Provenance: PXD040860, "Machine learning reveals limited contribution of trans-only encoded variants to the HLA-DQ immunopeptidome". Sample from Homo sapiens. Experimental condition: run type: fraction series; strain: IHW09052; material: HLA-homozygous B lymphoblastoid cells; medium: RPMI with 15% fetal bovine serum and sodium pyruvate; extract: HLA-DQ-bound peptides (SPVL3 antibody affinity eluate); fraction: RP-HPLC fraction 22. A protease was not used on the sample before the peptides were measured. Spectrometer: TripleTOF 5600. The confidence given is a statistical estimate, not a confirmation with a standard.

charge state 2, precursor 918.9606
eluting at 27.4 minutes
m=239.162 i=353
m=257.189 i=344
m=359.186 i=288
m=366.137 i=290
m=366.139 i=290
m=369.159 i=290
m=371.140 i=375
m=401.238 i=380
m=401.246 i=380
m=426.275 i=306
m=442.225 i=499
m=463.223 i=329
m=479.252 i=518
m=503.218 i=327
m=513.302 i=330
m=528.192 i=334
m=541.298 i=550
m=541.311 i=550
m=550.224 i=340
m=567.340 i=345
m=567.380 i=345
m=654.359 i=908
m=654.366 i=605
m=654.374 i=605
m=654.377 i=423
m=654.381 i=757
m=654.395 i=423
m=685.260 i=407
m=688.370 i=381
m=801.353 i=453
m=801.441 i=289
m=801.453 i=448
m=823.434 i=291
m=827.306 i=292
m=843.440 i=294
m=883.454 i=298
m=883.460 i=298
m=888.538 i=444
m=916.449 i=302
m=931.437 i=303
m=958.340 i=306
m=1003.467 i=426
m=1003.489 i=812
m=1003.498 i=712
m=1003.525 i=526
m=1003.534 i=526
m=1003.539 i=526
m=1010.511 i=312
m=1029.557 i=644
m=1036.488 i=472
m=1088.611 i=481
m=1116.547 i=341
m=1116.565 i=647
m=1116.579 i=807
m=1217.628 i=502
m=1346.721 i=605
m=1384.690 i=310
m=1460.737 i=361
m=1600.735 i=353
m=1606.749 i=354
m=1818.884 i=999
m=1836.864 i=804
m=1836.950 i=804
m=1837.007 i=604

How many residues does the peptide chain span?
A total of 17 residues.

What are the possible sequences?
SPKEVIFSDITENSATV
Assignment confidence: 0.99

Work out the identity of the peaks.
y10	1036.488
b4	442.225
b5	541.298
b6	654.381
b7	801.453
b9	1003.498
b10	1116.579
b11	1217.628
b13	1460.737
y4-H2O	359.186
y9-H2O	931.437
a5	513.302